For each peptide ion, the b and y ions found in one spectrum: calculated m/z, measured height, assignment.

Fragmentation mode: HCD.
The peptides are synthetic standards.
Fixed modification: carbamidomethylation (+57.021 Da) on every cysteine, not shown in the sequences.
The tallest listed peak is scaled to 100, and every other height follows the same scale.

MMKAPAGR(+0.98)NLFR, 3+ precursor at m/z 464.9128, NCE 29
peak 175.1190 / 4 y1; peak 263.0883 / 3 b2; peak 435.2714 / 5 y3
peak 462.2203 / 4 b4; peak 466.2591 / 39 y8^2; peak 501.7776 / 54 y9^2
peak 565.8251 / 100 y10^2; peak 631.3453 / 54 y11^2

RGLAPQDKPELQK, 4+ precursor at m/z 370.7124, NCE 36
peak 147.1128 / 10 y1; peak 214.1299 / 25 b2; peak 259.1526 / 1 y4^2
peak 275.1714 / 5 y2; peak 307.6790 / 2 y5^2; peak 327.2139 / 100 b3
peak 361.5329 / 2 y9^3; peak 388.2554 / 9 y3; peak 398.2510 / 44 b4
peak 517.2980 / 3 y4; peak 614.3508 / 19 y5; peak 742.4457 / 3 y6
peak 857.4727 / 2 y7

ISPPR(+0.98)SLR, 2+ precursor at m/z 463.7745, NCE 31
peak 175.1190 / 1 y1; peak 201.1234 / 9 b2; peak 315.1901 / 13 y5^2
peak 363.7165 / 100 y6^2; peak 375.2350 / 3 y3; peak 407.2325 / 2 y7^2
peak 532.3202 / 2 y4; peak 629.3729 / 20 y5; peak 726.4257 / 26 y6
peak 813.4577 / 4 y7

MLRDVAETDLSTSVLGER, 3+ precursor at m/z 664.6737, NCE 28
peak 175.1190 / 11 y1; peak 201.1201 / 7 b3^2; peak 245.1318 / 1 b2
peak 304.1616 / 5 y2; peak 361.1830 / 49 y3; peak 381.2112 / 1 y7^2
peak 401.2329 / 2 b3; peak 408.2076 / 13 b7^2; peak 458.7315 / 7 b8^2
peak 474.2671 / 56 y4; peak 516.2449 / 60 b9^2; peak 572.7870 / 11 b10^2
peak 573.3355 / 35 y5; peak 615.3283 / 11 b5; peak 616.3030 / 17 b11^2
peak 660.3675 / 63 y6; peak 686.3654 / 23 b6; peak 761.4152 / 55 y7
peak 815.4080 / 36 b7; peak 816.4191 / 11 b15^2; peak 848.4472 / 99 y8
peak 916.4557 / 10 b8; peak 961.5313 / 15 y9; peak 1031.4827 / 100 b9
peak 1076.5582 / 7 y10; peak 1144.5667 / 18 b10; peak 1177.6060 / 4 y11
peak 1231.5988 / 7 b11

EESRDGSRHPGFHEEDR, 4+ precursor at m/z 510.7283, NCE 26
peak 175.1190 / 11 y1; peak 290.1459 / 5 y2; peak 343.1486 / 28 y5^2
peak 419.1885 / 11 y3; peak 445.1936 / 4 y7^2; peak 459.2072 / 6 b8^2
peak 475.2202 / 100 y12^3; peak 493.7200 / 33 y8^2; peak 498.2274 / 27 b13^3
peak 502.2256 / 28 b4; peak 513.5626 / 4 y13^3; peak 527.7367 / 19 b9^2
peak 541.2416 / 11 b14^3; peak 548.2311 / 42 y4; peak 594.6069 / 4 y15^3
peak 604.7738 / 6 b11^2; peak 617.2526 / 39 b5; peak 622.5981 / 29 b16^3
peak 678.3080 / 30 b12^2; peak 685.2900 / 6 y5

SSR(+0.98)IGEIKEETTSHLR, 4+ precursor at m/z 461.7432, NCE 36
peak 175.0713 / 34 b2; peak 175.1190 / 33 y1; peak 213.1346 / 24 y3^2
peak 256.6506 / 19 y4^2; peak 288.2030 / 40 y2; peak 307.1745 / 13 y5^2
peak 332.1565 / 10 b3; peak 357.6983 / 12 y6^2; peak 367.5280 / 4 y9^3
peak 405.2227 / 12 y10^3; peak 422.2196 / 5 y7^2; peak 425.2619 / 46 y3
peak 448.2369 / 2 y11^3; peak 467.2440 / 37 y12^3; peak 486.7409 / 11 y8^2
peak 504.9387 / 15 y13^3; peak 512.2939 / 74 y4; peak 550.7884 / 82 y9^2
peak 557.3004 / 14 y14^3; peak 607.3304 / 32 y10^2; peak 613.3416 / 53 y5
peak 671.8517 / 6 y11^2; peak 700.3624 / 100 y12^2; peak 714.3893 / 53 y6
peak 756.9045 / 19 y13^2; peak 843.4319 / 59 y7; peak 972.4745 / 98 y8
peak 1100.5695 / 31 y9; peak 1213.6536 / 4 y10

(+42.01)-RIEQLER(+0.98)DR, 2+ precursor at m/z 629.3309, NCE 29
peak 175.1190 / 100 y1; peak 199.1190 / 20 b1; peak 290.1459 / 20 y2
peak 441.2456 / 27 b3; peak 447.2310 / 18 y3; peak 569.3042 / 15 b4
peak 576.2736 / 4 y4; peak 682.3882 / 14 b5; peak 689.3577 / 8 y5
peak 811.4308 / 43 b6; peak 817.4163 / 20 y6; peak 946.4589 / 6 y7
peak 968.5160 / 12 b7; peak 1059.5430 / 7 y8; peak 1083.5430 / 43 b8

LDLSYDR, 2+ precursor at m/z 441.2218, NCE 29
peak 175.1190 / 21 y1; peak 229.1183 / 32 b2; peak 290.1459 / 2 y2
peak 342.2024 / 2 b3; peak 453.2092 / 20 y3; peak 540.2413 / 70 y4
peak 653.3253 / 100 y5; peak 768.3522 / 78 y6

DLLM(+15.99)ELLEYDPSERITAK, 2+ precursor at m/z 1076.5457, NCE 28
peak 147.1128 / 2 y1; peak 218.1499 / 7 y2; peak 229.1183 / 12 b2
peak 319.1976 / 4 y3; peak 342.2024 / 16 b3; peak 432.2816 / 2 y4
peak 489.2378 / 10 b4; peak 588.3828 / 4 y5; peak 618.2803 / 25 b5
peak 711.3672 / 2 y12^2; peak 731.3644 / 29 b6; peak 844.4485 / 12 b7
peak 901.5101 / 100 y8; peak 905.9482 / 8 y15^2; peak 962.4902 / 7 y16^2
peak 973.4911 / 8 b8; peak 1016.5371 / 20 y9; peak 1179.6005 / 31 y10
peak 1308.6431 / 30 y11; peak 1421.7271 / 21 y12

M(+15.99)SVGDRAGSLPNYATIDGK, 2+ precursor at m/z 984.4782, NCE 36
peak 147.1128 / 18 y1; peak 204.1343 / 100 y2; peak 235.0747 / 11 b2
peak 319.1612 / 87 y3; peak 334.1431 / 10 b3; peak 432.2453 / 32 y4
peak 495.7373 / 2 b10^2; peak 533.2930 / 47 y5; peak 544.2637 / 3 b11^2
peak 601.2852 / 21 b12^2; peak 604.3301 / 28 y6; peak 662.2927 / 3 b6
peak 682.8168 / 23 b13^2; peak 718.3354 / 3 b14^2; peak 731.8860 / 10 y14^2
peak 733.3298 / 3 b7; peak 767.3934 / 10 y7; peak 817.9103 / 2 y16^2
peak 825.4012 / 2 b16^2; peak 867.4445 / 3 y17^2; peak 877.3832 / 10 b9
peak 881.4363 / 5 y8; peak 910.9605 / 7 y18^2; peak 978.4891 / 31 y9
peak 990.4673 / 82 b10; peak 1201.5630 / 19 b12; peak 1364.6263 / 6 b13
peak 1435.6635 / 3 b14; peak 1462.7649 / 3 y14; peak 1536.7111 / 3 b15
peak 1764.8221 / 2 b17

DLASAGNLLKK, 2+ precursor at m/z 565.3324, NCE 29
peak 147.1128 / 16 y1; peak 229.1183 / 100 b2; peak 275.2078 / 8 y2
peak 300.1554 / 33 b3; peak 387.1874 / 5 b4; peak 415.7584 / 8 y8^2
peak 451.2769 / 67 y9^2; peak 507.8189 / 9 y10^2; peak 672.4403 / 32 y6
peak 742.3730 / 7 b8; peak 743.4774 / 43 y7; peak 830.5094 / 92 y8
peak 901.5466 / 95 y9